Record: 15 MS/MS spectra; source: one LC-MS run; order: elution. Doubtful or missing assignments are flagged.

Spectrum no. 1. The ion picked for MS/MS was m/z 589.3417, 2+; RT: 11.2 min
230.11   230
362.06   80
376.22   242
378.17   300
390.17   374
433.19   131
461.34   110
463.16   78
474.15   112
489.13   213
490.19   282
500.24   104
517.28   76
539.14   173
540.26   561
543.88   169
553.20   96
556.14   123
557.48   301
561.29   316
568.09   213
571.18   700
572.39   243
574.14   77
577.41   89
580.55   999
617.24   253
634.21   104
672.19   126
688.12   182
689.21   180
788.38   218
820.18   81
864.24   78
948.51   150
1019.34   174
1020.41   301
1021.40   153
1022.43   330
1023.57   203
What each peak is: y1 376.22 | y2 433.19 | y3 490.19 | y4 561.29 | y6 788.38 | b1 390.17 | b2 489.13 | b3 617.24 | a1 362.06 | p-H2O++ 580.55
Likeliest peptide: (tmt)-C(cam)VQAGGK(tmt)
P(correct): 99%
Calculated mass: 1176.6691 Da | Intensity explained: 35% | Species: Homo sapiens | Specificity: one end was not made by the enzyme | Order not shown by the fragments: none

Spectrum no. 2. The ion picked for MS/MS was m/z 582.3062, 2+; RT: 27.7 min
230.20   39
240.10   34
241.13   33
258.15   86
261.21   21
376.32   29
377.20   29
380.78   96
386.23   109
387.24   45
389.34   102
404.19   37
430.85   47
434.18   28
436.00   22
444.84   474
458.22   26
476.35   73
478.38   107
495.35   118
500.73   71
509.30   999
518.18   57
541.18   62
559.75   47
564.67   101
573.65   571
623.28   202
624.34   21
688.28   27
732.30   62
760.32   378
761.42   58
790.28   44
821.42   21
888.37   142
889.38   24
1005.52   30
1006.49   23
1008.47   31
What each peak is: y3 404.19 | y4 541.18 | y5 688.28 | b1 377.20 | b2 476.35 | b3 623.28 | b4 760.32 | b4++ 380.78 | b5 888.37 | b5++ 444.84 | b6++ 509.30 | y2-H2O 258.15 | y3-H2O 386.23 | b2-H2O 458.22 | a4 732.30 | p-H2O++ 573.65 | b3 13C 624.34 | b4 13C 761.42 | b5 13C 889.38
Likeliest peptide: (tmt)-FVFHQEQ
P(correct): 99%
Calculated mass: 1162.5974 Da | Intensity explained: 77% | Specificity: one end was not made by the enzyme | Order not shown by the fragments: none

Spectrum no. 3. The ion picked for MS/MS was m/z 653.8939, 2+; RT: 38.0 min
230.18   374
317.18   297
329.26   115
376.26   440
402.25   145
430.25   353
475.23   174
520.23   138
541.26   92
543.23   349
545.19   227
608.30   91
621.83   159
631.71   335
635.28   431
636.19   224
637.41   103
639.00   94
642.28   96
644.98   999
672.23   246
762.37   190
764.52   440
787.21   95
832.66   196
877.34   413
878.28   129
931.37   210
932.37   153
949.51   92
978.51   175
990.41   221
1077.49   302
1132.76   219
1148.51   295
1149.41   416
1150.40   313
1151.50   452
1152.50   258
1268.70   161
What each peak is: y1 376.26 | y2 475.23 | y3 635.28 | y4 764.52 | y5 877.34 | y6 990.41 | b1 317.18 | b2 430.25 | b3 543.23 | b4 672.23 | b6 931.37 | a2 402.25 | p-H2O++ 644.98 | y3 13C 636.19 | y5 13C 878.28 | b6 13C 932.37
Likeliest peptide: (tmt)-SIIEC(cam)VK(tmt)
P(correct): 99%
Calculated mass: 1305.7732 Da | Intensity explained: 51% | Species: Homo sapiens | Specificity: one end was not made by the enzyme | Order not shown by the fragments: none

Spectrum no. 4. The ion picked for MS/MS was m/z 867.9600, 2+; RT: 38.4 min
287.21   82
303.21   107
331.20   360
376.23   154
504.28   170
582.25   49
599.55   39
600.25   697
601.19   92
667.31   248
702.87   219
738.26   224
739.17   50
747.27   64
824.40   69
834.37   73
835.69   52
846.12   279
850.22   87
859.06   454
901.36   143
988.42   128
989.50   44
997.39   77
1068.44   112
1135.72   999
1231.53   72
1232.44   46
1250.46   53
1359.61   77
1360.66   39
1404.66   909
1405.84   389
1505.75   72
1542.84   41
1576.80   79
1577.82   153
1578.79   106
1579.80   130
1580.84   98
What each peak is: y1 376.23 | y2 504.28 | y3 667.31 | y4 738.26 | y5 901.36 | y6 988.42 | y7 1135.72 | y8 1250.46 | y10 1404.66 | y10++ 702.87 | b1 331.20 | b4 600.25 | b5 747.27 | b6 834.37 | b7 997.39 | b8 1068.44 | b9 1231.53 | b10 1359.61 | b4-H2O 582.25 | a1 303.21 | p-H2O++ 859.06 | b4 13C 601.19 | y4 13C 739.17 | y6 13C 989.50 | b9 13C 1232.44 | b10 13C 1360.66 | y10 13C 1405.84
Likeliest peptide: (tmt)-TPGDFSYAYQK(tmt)
P(correct): 99%
Calculated mass: 1733.9030 Da | Intensity explained: 82% | Species: Homo sapiens | Order not shown by the fragments: P2-G3

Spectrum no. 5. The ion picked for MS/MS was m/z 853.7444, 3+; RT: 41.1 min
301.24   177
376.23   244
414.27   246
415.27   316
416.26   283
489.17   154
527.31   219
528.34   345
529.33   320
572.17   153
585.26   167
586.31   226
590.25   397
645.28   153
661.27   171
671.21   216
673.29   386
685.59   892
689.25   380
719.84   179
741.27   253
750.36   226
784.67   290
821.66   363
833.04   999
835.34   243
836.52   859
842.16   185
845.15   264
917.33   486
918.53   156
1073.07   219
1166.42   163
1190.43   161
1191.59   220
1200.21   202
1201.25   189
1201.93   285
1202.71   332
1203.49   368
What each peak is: y1 376.23 | y9++ 685.59 | y10++ 750.36 | b4 590.25 | b5 661.27 | b7 835.34 | b10 1190.43 | b12++ 719.84 | b13++ 784.67 | b4-H2O 572.17
Likeliest peptide: (tmt)-GESSASSPEEPEEITC(cam)LEK(tmt) + a sodium ion in place of a proton (+21.982 Da) (site open)
P(correct): 40%
Next best: none of these (60%)

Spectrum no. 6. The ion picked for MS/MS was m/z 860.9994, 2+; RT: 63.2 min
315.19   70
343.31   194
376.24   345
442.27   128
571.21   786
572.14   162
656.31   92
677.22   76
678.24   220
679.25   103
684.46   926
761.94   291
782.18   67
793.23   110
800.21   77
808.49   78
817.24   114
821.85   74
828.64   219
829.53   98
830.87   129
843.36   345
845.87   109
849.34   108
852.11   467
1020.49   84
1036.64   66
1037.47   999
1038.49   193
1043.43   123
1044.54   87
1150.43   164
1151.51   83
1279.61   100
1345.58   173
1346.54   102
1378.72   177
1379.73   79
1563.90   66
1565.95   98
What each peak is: y1 376.24 | y4 678.24 | y5 793.23 | y7 1037.47 | y8 1150.43 | y9 1279.61 | y10 1378.72 | b1 343.31 | b2 442.27 | b3 571.21 | b4 684.46 | b7 1043.43 | b10 1345.58 | y7-NH3 1020.49 | a1 315.19 | a4 656.31 | p-H2O++ 852.11 | b3 13C 572.14 | y4 13C 679.25 | y7 13C 1038.49 | b7 13C 1044.54 | y8 13C 1151.51 | b10 13C 1346.54 | y10 13C 1379.73
Likeliest peptide: (tmt)-IVEIPFN(deam)STNK(tmt)
P(correct): 90%
Next best: (tmt)-IVEIPFNSTN(deam)K(tmt) (10%)
Localization is not certain.
Calculated mass: 1719.9813 Da | Intensity explained: 75% | Species: Homo sapiens | Order not shown by the fragments: P5-F6, S8-N10

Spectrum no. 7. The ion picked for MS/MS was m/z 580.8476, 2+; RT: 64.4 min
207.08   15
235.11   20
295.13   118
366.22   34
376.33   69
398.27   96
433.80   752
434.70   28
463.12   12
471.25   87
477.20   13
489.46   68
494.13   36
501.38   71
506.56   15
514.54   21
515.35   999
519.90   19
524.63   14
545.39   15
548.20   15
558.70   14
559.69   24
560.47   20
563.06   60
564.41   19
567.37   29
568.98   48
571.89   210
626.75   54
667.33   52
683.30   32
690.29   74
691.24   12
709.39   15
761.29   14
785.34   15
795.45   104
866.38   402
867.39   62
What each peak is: y2 295.13 | y3 366.22 | y4 494.13 | y6 690.29 | b3 471.25 | b5 667.33 | b6 795.45 | b7 866.38 | p-H2O++ 571.89 | y6 13C 691.24 | b7 13C 867.39
Likeliest peptide: (tmt)-GLAPVQAYL
P(correct): 99%
Calculated mass: 1159.6804 Da | Intensity explained: 32% | Species: Homo sapiens | Specificity: one end was not made by the enzyme | Order not shown by the fragments: G1-A3, P4-V5, Y8-L9

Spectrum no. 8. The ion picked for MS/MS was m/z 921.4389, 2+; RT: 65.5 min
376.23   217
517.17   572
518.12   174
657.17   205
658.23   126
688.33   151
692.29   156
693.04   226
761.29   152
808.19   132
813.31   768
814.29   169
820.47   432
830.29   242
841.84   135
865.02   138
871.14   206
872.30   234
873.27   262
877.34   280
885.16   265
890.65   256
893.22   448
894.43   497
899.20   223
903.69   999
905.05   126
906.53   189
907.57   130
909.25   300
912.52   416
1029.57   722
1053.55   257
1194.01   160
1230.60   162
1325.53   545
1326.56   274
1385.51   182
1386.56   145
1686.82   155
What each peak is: -
Likeliest peptide: no peptide assigned

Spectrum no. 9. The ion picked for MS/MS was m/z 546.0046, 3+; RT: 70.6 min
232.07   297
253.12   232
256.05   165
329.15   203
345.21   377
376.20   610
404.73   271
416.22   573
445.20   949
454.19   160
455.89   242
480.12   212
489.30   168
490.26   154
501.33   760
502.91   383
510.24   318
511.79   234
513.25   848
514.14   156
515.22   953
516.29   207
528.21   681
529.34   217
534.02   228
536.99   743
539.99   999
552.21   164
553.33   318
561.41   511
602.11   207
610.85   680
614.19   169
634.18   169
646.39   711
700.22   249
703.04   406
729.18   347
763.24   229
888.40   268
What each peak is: y2 232.07 | y3 345.21 | y4 416.22 | y5 515.22 | y6 614.19 | y7 729.18 | b3 513.25 | b7++ 454.19 | b8++ 511.79 | b9++ 561.41 | b10++ 610.85 | b11++ 646.39 | b12++ 703.04 | b7-H2O++ 445.20 | b8-H2O++ 502.91 | b10-H2O++ 602.11 | p-H2O+++ 539.99 | b3 13C 514.14 | y5 13C 516.29
Likeliest peptide: (tmt)-AVLPPTVDVVALGR
P(correct): 99%
Calculated mass: 1634.9922 Da | Intensity explained: 58% | Species: Homo sapiens | Specificity: one end was not made by the enzyme | Order not shown by the fragments: A1-L3, P4-V7, G13-R14

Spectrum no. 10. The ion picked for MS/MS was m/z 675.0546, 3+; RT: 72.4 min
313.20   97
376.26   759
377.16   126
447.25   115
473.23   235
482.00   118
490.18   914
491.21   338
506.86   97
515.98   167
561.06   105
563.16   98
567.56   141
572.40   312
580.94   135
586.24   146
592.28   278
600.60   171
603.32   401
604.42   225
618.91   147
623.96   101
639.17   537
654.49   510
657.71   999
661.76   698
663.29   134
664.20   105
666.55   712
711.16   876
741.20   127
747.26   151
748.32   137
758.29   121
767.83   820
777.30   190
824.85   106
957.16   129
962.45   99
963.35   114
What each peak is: y1 376.26 | y2 490.18 | y3 603.32 | y10++ 639.17 | b4 747.26 | b7 962.45 | b7++ 482.00 | b10++ 654.49 | b11++ 711.16 | b12++ 767.83 | b13++ 824.85 | b9-H2O++ 580.94 | b12-H2O++ 758.29 | y3-NH3 or y9-H2O++ 586.24 | y1 13C 377.16 | y2 13C 491.21
Likeliest peptide: (tmt)-YQLLSGASEELLNK(tmt)
P(correct): 90%
Calculated mass: 2022.1403 Da | Intensity explained: 52% | Species: Homo sapiens | Specificity: one end was not made by the enzyme | Order not shown by the fragments: Y1-L4, S5-A7, S8-E10

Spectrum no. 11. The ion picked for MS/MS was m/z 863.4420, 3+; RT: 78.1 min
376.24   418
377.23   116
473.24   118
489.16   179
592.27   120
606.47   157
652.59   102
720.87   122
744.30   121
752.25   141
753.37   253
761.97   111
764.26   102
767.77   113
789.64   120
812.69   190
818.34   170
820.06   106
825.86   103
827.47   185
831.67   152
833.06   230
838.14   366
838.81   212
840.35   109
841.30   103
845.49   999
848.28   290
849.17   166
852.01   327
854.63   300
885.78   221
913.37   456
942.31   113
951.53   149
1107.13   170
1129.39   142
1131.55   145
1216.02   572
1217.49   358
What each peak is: y1 376.24 | y2 489.16 | y4 753.37 | y5 913.37 | y10++ 744.30 | y13++ 885.78 | y14++ 942.31 | y17++ 1129.39 | b5 818.34 | b13++ 838.14 | b17++ 1107.13 | y1 13C 377.23
Likeliest peptide: (tmt)-TFQVLGNLYSEGDC(cam)TYLK(tmt) with a sodium ion in place of a proton (+21.982 Da) (unlocalised)
P(correct): 90%
Species: Homo sapiens

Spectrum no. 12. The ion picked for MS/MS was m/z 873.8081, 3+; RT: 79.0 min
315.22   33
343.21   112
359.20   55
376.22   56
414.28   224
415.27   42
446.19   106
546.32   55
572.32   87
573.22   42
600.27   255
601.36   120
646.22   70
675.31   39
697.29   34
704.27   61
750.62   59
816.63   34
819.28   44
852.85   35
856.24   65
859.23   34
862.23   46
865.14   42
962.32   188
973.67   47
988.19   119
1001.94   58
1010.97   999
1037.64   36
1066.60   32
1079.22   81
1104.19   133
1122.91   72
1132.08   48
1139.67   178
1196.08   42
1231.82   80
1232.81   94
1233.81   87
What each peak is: -
Likeliest peptide: unknown

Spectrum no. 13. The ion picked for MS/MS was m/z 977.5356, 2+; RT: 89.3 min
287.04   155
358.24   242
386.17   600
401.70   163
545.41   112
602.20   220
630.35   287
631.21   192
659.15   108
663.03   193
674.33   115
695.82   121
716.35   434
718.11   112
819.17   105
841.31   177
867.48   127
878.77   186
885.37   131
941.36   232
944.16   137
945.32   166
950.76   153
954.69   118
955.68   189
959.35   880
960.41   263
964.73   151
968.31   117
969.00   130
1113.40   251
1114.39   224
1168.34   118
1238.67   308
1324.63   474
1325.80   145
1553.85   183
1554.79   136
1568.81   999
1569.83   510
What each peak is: y6 716.35 | y8 945.32 | y10 1113.40 | y12 1324.63 | y12++ 663.03 | y14 1568.81 | b1 287.04 | b2 386.17 | b4 630.35 | b6 841.31 | b10 1238.67 | b13 1553.85 | a2 358.24 | a4 602.20 | p-H2O++ 968.31 | y10 13C 1114.39 | y12 13C 1325.80 | b13 13C 1554.79 | y14 13C 1569.83
Likeliest peptide: (tmt)-GVPFPNPANDLSDLLR
P(correct): 80%
Next best: none of these (20%)

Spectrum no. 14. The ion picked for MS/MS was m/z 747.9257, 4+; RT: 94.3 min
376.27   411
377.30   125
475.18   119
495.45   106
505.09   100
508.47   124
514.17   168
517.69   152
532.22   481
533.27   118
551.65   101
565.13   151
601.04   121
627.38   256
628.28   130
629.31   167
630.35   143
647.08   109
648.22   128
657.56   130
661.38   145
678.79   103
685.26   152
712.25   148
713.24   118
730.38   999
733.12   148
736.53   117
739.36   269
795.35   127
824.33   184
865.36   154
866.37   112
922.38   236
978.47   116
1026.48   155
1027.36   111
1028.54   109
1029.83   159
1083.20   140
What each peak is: y1 376.27 | y2 475.18 | y3 532.22 | y4 661.38 | y5 824.33 | y13++ 865.36 | y14++ 922.38 | y15++ 978.47 | b3 514.17 | b4 627.38 | b6 795.35 | b17++ 1026.48 | b18++ 1083.20 | y1 13C 377.30 | y3 13C 533.27 | b4 13C 628.28
Likeliest peptide: (tmt)-GQVLPAHTLLNTVDVELIYEGVK(tmt) plus a sodium ion in place of a proton (+21.982 Da), site not determined
P(correct): 90%
Species: Homo sapiens

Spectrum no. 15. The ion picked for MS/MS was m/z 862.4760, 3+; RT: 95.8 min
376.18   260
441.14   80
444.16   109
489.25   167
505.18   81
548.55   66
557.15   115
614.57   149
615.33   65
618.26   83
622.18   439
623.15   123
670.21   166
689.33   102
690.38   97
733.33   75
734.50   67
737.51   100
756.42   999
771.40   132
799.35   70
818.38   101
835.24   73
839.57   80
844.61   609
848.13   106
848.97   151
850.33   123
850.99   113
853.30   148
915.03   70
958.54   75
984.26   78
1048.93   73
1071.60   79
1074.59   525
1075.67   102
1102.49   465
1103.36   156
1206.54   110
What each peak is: y1 376.18 | y2 505.18 | y3 618.26 | y4 689.33 | y5 818.38 | y9 1206.54 | y12++ 756.42 | y15++ 915.03 | y16++ 958.54 | y18++ 1071.60 | b2 444.16 | b3 557.15 | b8 1074.59 | b10++ 622.18 | b13++ 799.35 | b14++ 848.97 | b17++ 984.26 | b8 13C 1075.67
Likeliest peptide: (tmt)-TILLSTTDPADFAVAEALEK(tmt) with a sodium ion in place of a proton (+21.982 Da) (unlocalised)
P(correct): 90%
Species: Homo sapiens

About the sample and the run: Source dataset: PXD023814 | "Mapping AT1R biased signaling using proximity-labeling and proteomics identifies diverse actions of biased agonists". The origin of the sample is Homo sapiens. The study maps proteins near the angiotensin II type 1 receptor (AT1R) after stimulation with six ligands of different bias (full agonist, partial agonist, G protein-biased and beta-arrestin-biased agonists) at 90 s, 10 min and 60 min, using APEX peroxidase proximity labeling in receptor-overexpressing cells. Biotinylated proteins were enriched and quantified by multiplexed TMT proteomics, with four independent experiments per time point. The sample: material: cells (streptavidin-enriched proximity-labeled proteins); genotype: doxycycline-inducible AT1R-APEX overexpression; extract: biotin-streptavidin enrichment; method: TMT multiplexed labeling, Orbitrap. The digestion used trypsin. Dissociation method: CID. Low-resolution MS/MS; allow 0.5 m/z on fragment masses.